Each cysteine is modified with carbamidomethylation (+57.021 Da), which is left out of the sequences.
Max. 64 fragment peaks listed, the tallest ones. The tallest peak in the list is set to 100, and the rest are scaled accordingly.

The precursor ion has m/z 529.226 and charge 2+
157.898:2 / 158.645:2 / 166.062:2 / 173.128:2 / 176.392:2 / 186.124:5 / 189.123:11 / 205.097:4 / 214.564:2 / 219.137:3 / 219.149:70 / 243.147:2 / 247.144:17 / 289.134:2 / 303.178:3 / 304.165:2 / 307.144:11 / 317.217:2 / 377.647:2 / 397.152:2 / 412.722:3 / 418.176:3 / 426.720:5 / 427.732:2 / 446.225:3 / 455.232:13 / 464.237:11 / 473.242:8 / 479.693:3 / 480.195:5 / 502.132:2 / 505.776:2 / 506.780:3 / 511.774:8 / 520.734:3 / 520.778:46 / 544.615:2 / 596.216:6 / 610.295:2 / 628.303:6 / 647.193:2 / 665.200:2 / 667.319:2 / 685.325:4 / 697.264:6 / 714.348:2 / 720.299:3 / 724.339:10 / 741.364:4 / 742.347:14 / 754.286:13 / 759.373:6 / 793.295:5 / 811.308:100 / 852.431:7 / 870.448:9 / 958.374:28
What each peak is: 307.144 (y2), 596.216 (y4), 697.264 (y5), 754.286 (y6), 377.647 (y6++), 811.308 (y7), 958.374 (y8), 479.693 (y8++), 247.144 (b2), 304.165 (b3), 289.134 (y2-H2O), 418.176 (y3-H2O), 793.295 (y7-H2O), 397.152 (y7-H2O++), 219.149 (a2), 205.097 (internal FG)
Proposed peptides:
  VFGGTCECK (0.99)
PTMs: only the fixed ones; Elemental formula: C43H68N12O15S2; Calculated monoisotopic mass: 1056.4369 Da; Intensity explained: 55%; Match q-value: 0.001; Precursor neutral mass: 1056.437 Da

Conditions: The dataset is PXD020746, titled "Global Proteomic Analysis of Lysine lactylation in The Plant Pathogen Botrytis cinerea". Sample conditions: organism: Botrytis cinerea; strain: B05.10; material: mycelium; genotype: wild type; medium: YEPD; extract: anti-lactyllysine enriched tryptic peptides. Digestion of the proteins employed trypsin. Note that the data were acquired on Q Exactive HF with HCD fragmentation.